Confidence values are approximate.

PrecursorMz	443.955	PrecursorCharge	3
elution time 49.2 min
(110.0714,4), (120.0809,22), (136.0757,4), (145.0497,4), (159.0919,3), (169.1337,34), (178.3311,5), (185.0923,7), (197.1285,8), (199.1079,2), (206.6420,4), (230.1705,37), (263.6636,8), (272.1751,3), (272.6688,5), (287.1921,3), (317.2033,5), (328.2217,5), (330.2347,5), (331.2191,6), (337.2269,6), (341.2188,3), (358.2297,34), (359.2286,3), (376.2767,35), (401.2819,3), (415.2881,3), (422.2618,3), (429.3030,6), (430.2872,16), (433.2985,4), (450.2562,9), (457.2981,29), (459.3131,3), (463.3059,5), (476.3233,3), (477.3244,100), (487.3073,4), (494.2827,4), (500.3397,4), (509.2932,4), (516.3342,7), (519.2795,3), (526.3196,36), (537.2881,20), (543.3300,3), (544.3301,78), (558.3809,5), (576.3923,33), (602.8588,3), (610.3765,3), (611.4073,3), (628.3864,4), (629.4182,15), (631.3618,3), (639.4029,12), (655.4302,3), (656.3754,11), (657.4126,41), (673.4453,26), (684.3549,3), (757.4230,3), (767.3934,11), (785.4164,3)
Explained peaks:
376.2767: y1 +K(tmt)
477.3244: y2 +T
576.3923: y3 +V
673.4453: y4 +P
337.2269: y4++
358.2297: b1 +(tmt)-Q
457.2981: b2 +V
544.3301: b3 +S
657.4126: b4 +L
459.3131: y2-H2O
558.3809: y3-H2O
655.4302: y4-H2O
328.2217: y4-H2O++
526.3196: b3-H2O
639.4029: b4-H2O
330.2347: a1
429.3030: a2
516.3342: a3
629.4182: a4
169.1337: int PV-CO
197.1285: int PV
230.1705: cleaved tag
Likeliest peptide: (tmt)-QVSLPVTK(tmt) 99%
Modifications: a TMT 6/10/11-plex tag on the N-terminus and a TMT 6/10/11-plex tag on K8
Monoisotopic mass: 1328.8433 Da
Backbone bonds with an ion: 7 of 7
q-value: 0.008
Protein match: Disabled homolog 2 (DAB2, P98082)
Location: 721-728
Taxon: Homo sapiens
Measured neutral mass: 1328.843 Da
Order not shown by the fragments: none

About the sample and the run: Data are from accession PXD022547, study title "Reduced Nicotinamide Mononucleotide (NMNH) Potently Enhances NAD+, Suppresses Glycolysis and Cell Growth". The biological material was derived from Homo sapiens. Conditions of this sample: material: cultured cells. Proteins were cut into peptides with trypsin. Data were collected with HCD fragmentation on Orbitrap Fusion Lumos.